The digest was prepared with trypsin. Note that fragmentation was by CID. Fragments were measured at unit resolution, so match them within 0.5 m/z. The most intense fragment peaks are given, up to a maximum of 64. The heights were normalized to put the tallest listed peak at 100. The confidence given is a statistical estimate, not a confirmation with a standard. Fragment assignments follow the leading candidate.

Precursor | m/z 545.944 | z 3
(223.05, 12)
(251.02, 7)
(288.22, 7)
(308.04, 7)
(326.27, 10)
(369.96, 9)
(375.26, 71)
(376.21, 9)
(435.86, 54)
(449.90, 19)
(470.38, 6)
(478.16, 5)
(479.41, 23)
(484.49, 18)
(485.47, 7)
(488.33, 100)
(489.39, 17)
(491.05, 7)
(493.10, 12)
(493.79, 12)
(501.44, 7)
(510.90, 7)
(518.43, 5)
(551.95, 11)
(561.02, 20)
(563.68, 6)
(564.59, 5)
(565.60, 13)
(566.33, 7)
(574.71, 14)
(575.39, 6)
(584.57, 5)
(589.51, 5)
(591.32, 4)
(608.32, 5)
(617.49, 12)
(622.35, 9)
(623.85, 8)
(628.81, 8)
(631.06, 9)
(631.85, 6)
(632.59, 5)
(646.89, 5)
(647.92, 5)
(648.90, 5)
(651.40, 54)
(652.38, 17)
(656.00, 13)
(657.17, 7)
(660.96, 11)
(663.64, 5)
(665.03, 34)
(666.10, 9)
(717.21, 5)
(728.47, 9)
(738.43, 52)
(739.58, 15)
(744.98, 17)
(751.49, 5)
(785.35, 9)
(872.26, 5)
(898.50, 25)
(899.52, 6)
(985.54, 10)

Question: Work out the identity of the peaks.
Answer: 288.22 -> y2 | 375.26 -> y3 | 488.33 -> y4 | 651.40 -> y5 | 326.27 -> y5 2+ | 738.43 -> y6 | 369.96 -> y6 2+ | 665.03 -> y11 2+ | 744.98 -> y12 2+ | 308.04 -> b2 | 728.47 -> b5 | 785.35 -> b6 | 898.50 -> b7 | 449.90 -> b7 2+ | 985.54 -> b8 | 493.10 -> b8 2+ | 574.71 -> b9 2+ | 470.38 -> y4-H2O | 656.00 -> y11-H2O 2+ | 484.49 -> b8-H2O 2+ | 622.35 -> b10-H2O 2+ | 376.21 -> y3 13C | 489.39 -> y4 13C | 652.38 -> y5 13C | 739.58 -> y6 13C | 899.52 -> b7 13C

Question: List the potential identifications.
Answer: FC(+57.02)KEYGLSYLSLR
Confidence: probable
Alternatives: FC(+57.02)KDYALSYLSLR, unlikely
More than one sequence is compatible with the scan.

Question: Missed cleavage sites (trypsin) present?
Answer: Yes: after K3 (1 in all).

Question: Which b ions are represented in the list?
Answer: b2, b5, b6, b7, b8 and b9.

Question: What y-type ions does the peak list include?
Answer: y2, y3, y4, y5, y6, y11 and y12.